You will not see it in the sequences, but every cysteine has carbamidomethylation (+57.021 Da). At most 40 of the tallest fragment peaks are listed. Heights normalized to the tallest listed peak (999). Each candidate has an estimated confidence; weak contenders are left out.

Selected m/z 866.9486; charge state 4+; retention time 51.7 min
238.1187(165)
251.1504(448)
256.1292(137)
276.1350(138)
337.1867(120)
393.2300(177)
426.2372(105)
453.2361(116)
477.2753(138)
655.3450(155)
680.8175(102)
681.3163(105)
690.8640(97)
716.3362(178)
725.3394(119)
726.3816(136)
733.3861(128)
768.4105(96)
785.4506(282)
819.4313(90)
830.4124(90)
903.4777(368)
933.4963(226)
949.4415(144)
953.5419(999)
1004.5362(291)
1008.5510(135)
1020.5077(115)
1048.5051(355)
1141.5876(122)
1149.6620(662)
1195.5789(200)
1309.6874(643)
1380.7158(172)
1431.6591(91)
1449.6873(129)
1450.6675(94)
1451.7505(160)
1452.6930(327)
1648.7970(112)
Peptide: IHQEIFHVDDGSAPLPASVAAPAHASLTATLDGR
Estimated confidence: fairly high
Modifications: none; Calculated mass: 3463.7484 Da; Precursor error: +4.9 ppm; Bonds covered: 13 of 33; Protein match: Phenylacetic acid degradation NADH oxidoreductase (paaE, Q700Z0); Neutral mass: 3463.765 Da; Order taken from the database: I1-H2, Q3-F6, D9-A13, P14-L15, P16-A17, S18-V19, P22-A23, H24-A25, S26-L27, T28-R34
Labelled peaks: SAP-H2O internal = 238.1187 | b2 = 251.1504 | SAP internal = 256.1292 | PASVA internal = 426.2372 | b7++ = 453.2361 | y13++ = 655.3450 | b12-H2O++ = 680.8175 | b12-NH3++ = 681.3163 | y14++ = 690.8640 | b13-H2O++ = 716.3362 | b13++ = 725.3394 | y15++ = 726.3816 | y7 = 733.3861 | b6 = 768.4105 | y17++ = 819.4313 | b15++ = 830.4124 | y19++ = 903.4777 | y9 = 933.4963 | b18-NH3++ = 949.4415 | b8 = 1004.5362 | y21++ = 1008.5510 | y11 = 1141.5876 | y13 = 1309.6874 | y14 = 1380.7158 | b13-H2O = 1431.6591 | b13 = 1449.6873 | y15 = 1451.7505
Probable co-eluting peptide: TAFTERDGAVFQEPVPAPALTVER, 3+, precursor 867.79. Ions: y7 = 785.4506 | y9 = 953.5419 | b10 = 1048.5051 | y11 = 1149.6620 | b11 = 1195.5789 | b15 = 1648.7970

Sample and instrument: Biological source: Streptomyces peucetius subsp. caesius. Digestion: trypsin. How were the spectra acquired? On Q Exactive HF, using HCD.